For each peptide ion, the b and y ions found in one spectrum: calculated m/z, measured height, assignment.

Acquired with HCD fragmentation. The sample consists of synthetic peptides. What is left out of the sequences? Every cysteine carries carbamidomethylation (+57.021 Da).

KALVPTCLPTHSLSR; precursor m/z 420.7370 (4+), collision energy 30
399.217	1000 y7++
412.292	729 b4
462.267	531 y4
797.426	498 y7
300.167	323 y5++
455.759	290 y8++
175.119	251 y1
313.223	214 b3
535.774	207 y9++
599.326	193 y5
423.552	172 y11+++
375.235	153 y3
700.374	128 y6
350.690	124 y6++
586.298	96 y10++
634.824	77 y11++
770.423	66 b7
610.392	64 b6
262.151	63 y2
910.510	52 y8
1070.541	36 y9
541.307	34 b10++
200.139	34 b2
266.480	27 y7+++

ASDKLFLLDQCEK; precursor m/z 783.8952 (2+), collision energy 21
1052.508	1000 y8
679.272	675 y5
792.356	617 y6
515.282	607 b5
905.440	577 y7
564.245	543 y4
1165.592	539 y9
888.519	458 b8
662.351	446 b6
1003.546	395 b9
647.347	338 y10++
402.198	246 b4
704.861	225 y11++
436.186	172 y3
1420.678	127 b12
147.113	109 y1
748.377	104 y12++
276.155	68 y2
1291.635	58 b11
1131.604	57 b10
710.842	53 b12++

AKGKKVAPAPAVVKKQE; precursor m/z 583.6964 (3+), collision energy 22
449.771	1000 y8++
426.277	378 b9++
559.856	285 b12++
775.475	276 y15++
851.546	269 b9
510.322	237 b11++
569.335	190 y11++
631.377	183 y5
474.803	176 b10++
682.917	155 y13++
898.536	152 y8
533.816	149 y10++
200.139	144 b2
609.390	113 b13++
737.485	100 b15++
801.483	92 y7
730.446	79 y6
618.869	76 y12++
385.256	75 b4
532.309	75 y4
390.758	69 b8++
404.214	56 y3
276.119	53 y2
365.727	52 y6++
513.351	44 b5
673.438	43 b14++
316.192	32 y5++
148.060	26 y1
612.419	25 b6
342.232	25 b7++
746.964	20 y14++
1019.636	19 b11

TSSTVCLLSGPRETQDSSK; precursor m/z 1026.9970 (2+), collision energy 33
1191.560	1000 y11
321.177	706 y3
1104.528	700 y10
1304.644	588 y12
1577.759	444 y14
234.145	424 y2
789.383	422 y14++
932.957	380 y17++
1047.506	316 y9
976.473	276 y18++
838.917	266 y15++
1417.728	265 y13
889.441	230 y16++
436.204	223 y4
189.087	201 b2
147.113	199 y1
377.167	95 b4
476.235	70 b5
1732.817	69 b16
636.266	59 b6

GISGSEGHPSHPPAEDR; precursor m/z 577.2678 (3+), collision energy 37
684.331	1000 y6
1005.475	923 y9
780.345	382 y15++
587.278	378 y5
342.669	367 y6++
175.119	268 y1
171.113	255 b2
290.146	194 y2
503.241	184 y9++
736.829	129 y14++
821.390	115 y7
294.143	99 y5++
908.422	95 y8
600.281	83 y11++
708.319	82 y13++
490.226	58 y4
571.771	54 y10++
664.803	50 y12++
411.199	43 y7++
822.374	42 b9
258.145	35 b3
909.406	20 b10
402.198	17 b5
725.321	17 b8
1199.555	15 y11
419.188	10 y3

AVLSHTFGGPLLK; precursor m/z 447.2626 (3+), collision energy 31
832.493	1000 y8
485.279	847 y9++
585.338	679 y11++
731.445	645 y7
171.113	548 b2
528.795	488 y10++
147.113	463 y1
584.377	427 y6
260.197	335 y2
470.334	129 y4
527.355	107 y5
969.552	105 y9
634.872	86 y12++
1056.584	80 y10
870.447	28 b9
373.281	27 y3
284.197	15 b3
187.144	13 y3++
235.670	13 y4++

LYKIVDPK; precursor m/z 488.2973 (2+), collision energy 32
244.166	1000 y2
518.334	122 b4
732.429	120 b6
147.113	100 y1
699.440	94 y6
405.250	65 b3
571.345	59 y5
277.155	40 b2
617.402	30 b5
458.261	25 y4
862.503	21 y7
359.193	19 y3
431.755	9 y7++
350.224	6 y6++
366.718	1 b6++

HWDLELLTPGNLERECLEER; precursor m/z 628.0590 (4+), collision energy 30
751.357	1000 y12++
501.240	329 y12+++
801.881	227 y13++
702.830	165 y11++
794.383	86 b6
304.162	57 y2
858.423	51 y14++
534.923	50 y13+++
674.320	45 y10++
681.299	42 b5
175.119	41 y1
907.467	40 b7
504.761	37 b8++
496.235	30 y7++
617.298	23 y9++
560.756	17 y8++
397.695	15 b6++
1008.515	14 b8
454.237	10 b7++
706.319	8 y5
653.326	7 y16+++
439.172	7 b3
433.204	6 y3
729.363	6 y18+++
341.153	5 b5++

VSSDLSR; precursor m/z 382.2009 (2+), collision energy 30
664.326	1000 y6
577.294	612 y5
175.119	410 y1
375.235	391 y3
187.108	149 b2
490.262	89 y4

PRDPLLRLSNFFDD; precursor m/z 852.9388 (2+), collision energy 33
786.420	1000 b13++
369.188	818 b3
1336.690	585 y11
254.161	179 b2
1451.717	95 y12
692.409	54 b6
424.759	45 b7++
728.907	43 b12++
804.412	39 y13++
655.372	37 b11++
579.325	34 b5
1126.553	31 y9
249.072	28 y2

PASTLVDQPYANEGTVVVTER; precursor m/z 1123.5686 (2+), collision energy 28
1434.722	1000 y13
684.356	339 b7
470.261	318 b5
569.329	306 b6
812.415	258 b8
1677.808	251 y15
405.209	241 y3
1562.781	198 y14
860.484	196 y8
504.278	184 y4
1103.569	165 y10
357.177	164 b4
603.346	138 y5
256.129	132 b3
1174.606	109 y11
1776.876	105 y16
1337.670	95 y12
175.119	81 y1
989.526	71 y9
169.097	68 b2
702.414	59 y6
717.865	51 y13++
304.162	45 y2
1143.568	44 b11
1072.531	39 b10
803.462	31 y7
781.894	17 y14++

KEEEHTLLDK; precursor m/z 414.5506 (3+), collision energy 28
548.269	1000 b9++
147.113	641 y1
589.356	473 y5
557.275	459 y9++
375.224	401 y3
262.140	395 y2
488.308	382 y4
327.148	259 b5++
377.672	185 b6++
653.289	135 b5
434.214	134 b7++
490.756	122 b8++
492.753	95 y8++
516.230	82 b4
428.232	73 y7++
387.187	66 b3
754.337	61 b6
363.711	59 y6++
867.421	45 b7
726.414	42 y6
855.457	39 y7
258.145	35 b2
295.181	34 y5++

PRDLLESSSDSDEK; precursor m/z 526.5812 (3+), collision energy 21
362.703	1000 b6++
854.337	898 y8
680.273	885 y6
767.305	655 y7
724.399	652 b6
406.219	542 b7++
595.356	523 b5
593.241	433 y5
427.672	420 y8++
482.272	303 b4
983.380	266 y9
298.182	228 b5++
449.735	225 b8++
478.214	225 y4
651.794	220 b12++
384.156	219 y7++
811.431	205 b7
276.155	179 y2
492.194	169 y9++
340.640	112 y6++
147.113	70 y1
493.251	60 b9++
898.463	56 b8
550.765	40 b10++

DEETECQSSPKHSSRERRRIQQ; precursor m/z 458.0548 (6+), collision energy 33
559.984	1000 y13+++
147.076	958 y1
618.005	827 y15+++
245.077	752 b2
588.994	399 y14+++
374.119	331 b3
475.167	296 b4
428.765	283 y6++
484.935	244 y11+++
660.691	214 y16+++
527.633	165 y12+++
658.369	156 y10++
439.248	144 y10+++
350.714	49 y5++